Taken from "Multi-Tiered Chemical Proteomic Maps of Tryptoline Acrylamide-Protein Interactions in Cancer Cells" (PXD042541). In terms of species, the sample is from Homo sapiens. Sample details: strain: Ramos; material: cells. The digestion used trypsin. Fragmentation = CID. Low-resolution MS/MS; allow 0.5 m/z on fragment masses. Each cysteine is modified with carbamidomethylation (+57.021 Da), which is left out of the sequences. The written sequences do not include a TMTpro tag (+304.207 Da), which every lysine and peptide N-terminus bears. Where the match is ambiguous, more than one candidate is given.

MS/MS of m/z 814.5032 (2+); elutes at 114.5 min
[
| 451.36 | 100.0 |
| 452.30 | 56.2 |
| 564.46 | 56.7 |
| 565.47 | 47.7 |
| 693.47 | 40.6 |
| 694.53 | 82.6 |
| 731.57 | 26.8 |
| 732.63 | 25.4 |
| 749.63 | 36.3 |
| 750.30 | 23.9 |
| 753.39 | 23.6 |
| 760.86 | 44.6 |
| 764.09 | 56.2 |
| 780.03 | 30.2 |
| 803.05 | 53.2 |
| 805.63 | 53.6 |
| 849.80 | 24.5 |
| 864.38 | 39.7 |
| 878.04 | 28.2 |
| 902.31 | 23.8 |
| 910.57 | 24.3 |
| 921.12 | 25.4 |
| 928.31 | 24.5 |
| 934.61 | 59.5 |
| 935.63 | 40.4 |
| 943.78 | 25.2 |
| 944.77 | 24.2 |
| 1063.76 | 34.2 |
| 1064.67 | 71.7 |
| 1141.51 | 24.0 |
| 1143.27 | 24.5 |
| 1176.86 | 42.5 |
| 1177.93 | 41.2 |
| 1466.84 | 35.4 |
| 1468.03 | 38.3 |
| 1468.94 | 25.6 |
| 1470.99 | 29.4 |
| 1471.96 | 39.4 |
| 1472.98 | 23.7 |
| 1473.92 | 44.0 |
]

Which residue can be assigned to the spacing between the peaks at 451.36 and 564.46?
The residue matching the gap of 113.10 is leucine or isoleucine (L/I), residue mass 113.08.

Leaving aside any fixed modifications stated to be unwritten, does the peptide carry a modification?
Nope.

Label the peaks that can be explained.
451.36: y1 +K
564.46: y2 +I
693.47: y3 +E
934.61: y6 +LGA
1063.76: y7 +E
1176.86: y8 +I
694.53: b3 +FIE
1064.67: b7
805.63: prec-H2O 2+

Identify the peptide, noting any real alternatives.
#1 FIELGAEIK: 0.98

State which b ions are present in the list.
b3 and b7.

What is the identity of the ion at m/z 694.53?
m/z 694.53 is assigned as b3, that is, the first 3 residues (FIE), charge 1+.

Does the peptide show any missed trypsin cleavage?
None were missed.

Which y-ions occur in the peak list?
y1, y2, y3, y6, y7 and y8.